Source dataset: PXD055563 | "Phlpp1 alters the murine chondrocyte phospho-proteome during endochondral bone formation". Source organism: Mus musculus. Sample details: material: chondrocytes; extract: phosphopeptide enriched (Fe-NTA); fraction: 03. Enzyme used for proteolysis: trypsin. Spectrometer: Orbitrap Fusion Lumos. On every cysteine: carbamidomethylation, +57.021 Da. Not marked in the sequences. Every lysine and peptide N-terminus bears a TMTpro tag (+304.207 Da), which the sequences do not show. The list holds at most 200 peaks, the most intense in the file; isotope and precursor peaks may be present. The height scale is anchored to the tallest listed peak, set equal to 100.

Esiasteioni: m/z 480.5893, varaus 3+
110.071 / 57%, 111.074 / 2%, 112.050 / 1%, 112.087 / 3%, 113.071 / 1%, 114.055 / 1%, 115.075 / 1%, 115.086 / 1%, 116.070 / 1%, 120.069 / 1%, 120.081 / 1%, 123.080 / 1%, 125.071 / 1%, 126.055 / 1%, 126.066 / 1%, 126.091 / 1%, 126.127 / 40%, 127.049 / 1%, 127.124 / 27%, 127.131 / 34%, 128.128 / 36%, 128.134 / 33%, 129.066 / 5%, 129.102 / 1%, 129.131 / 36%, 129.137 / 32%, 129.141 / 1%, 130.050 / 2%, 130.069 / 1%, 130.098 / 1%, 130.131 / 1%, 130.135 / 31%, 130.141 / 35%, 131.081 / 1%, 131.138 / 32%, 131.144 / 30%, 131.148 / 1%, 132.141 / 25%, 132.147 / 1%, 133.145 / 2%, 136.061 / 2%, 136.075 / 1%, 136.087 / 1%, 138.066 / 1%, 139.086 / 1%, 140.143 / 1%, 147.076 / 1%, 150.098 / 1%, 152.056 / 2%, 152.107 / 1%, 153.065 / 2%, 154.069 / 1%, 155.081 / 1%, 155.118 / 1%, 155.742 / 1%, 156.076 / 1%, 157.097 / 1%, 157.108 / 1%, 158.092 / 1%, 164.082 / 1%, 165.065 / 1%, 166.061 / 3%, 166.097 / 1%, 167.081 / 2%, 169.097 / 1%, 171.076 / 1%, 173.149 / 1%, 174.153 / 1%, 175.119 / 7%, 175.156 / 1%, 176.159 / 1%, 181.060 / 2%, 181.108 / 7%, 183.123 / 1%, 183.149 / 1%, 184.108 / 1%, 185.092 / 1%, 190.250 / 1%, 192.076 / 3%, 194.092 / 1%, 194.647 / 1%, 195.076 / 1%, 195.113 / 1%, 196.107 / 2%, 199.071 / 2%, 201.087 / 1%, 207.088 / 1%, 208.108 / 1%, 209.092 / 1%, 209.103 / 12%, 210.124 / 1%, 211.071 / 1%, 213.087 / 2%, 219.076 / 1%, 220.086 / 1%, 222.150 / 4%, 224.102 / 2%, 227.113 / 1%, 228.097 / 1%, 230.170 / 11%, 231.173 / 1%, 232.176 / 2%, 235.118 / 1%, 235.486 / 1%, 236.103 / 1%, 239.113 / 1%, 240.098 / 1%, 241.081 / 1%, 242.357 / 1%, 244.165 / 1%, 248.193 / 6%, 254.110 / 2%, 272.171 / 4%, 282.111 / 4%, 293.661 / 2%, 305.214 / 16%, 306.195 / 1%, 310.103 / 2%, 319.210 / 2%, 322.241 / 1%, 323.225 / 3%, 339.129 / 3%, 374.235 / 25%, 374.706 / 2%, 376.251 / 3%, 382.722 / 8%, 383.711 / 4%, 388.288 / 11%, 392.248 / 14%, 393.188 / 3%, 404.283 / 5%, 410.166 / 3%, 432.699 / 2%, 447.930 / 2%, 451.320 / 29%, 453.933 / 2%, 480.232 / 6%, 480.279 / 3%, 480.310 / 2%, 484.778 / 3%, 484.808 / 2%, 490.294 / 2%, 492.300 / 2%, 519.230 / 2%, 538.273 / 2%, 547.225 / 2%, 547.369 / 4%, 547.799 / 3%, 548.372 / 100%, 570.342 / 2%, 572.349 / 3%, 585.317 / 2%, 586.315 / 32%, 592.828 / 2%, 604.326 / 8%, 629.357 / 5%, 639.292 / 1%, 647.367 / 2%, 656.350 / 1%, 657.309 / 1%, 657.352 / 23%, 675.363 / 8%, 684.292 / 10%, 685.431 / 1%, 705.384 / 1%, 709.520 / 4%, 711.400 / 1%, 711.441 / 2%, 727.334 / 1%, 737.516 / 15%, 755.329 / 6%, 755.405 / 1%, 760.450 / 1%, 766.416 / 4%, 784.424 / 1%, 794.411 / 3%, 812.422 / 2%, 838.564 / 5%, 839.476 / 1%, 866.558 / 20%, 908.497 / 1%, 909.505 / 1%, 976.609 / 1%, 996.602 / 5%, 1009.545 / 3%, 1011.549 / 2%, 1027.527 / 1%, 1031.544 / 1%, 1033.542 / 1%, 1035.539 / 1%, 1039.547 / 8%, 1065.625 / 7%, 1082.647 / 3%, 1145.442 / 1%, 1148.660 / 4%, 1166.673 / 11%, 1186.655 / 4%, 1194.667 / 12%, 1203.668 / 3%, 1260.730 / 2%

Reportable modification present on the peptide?
Yes. Reportable: phosphorylation on S1.

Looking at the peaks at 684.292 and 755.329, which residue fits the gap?
Gap: 71.037 | Match: alanine (A) | Residue mass: 71.037

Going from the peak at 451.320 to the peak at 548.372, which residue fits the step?
The gap comes to 97.052. The residue that fits is proline (P), residue mass 97.053.

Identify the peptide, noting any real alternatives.
  S[+79.9663]PDAHPK (confidence 0.99)

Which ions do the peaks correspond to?
y1 451.32; y2 548.37; y3 685.43; y6++ 484.78; b3 684.29; b4 755.33; b3-H3PO4 586.32; b4-H3PO4 657.35; b5-H3PO4 794.41; a4 727.33; prec-H3PO4+++ 447.93; int AH-CO 181.11; int PD-CO 185.09; int AH 209.10; int PD 213.09; int HP 235.12; imm H 110.07; intact tag 305.21; reporter 126.13; reporter 127.12; reporter 127.13; reporter 128.13; reporter 128.13; reporter 129.13; reporter 129.14; reporter 129.14; reporter 130.13; reporter 130.14; reporter 130.14; reporter 131.14; reporter 131.14; reporter 131.15; reporter 132.14; reporter 132.15; reporter 133.15; imm H isotope 111.07

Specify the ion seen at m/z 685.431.
What appears at m/z 685.431 is y3, namely the last 3 residues (HPK), charge 1+.

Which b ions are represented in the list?
b3 and b4.

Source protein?
Double-stranded RNA-specific adenosine deaminase (Adar, Q99MU3), residues 774 to 780.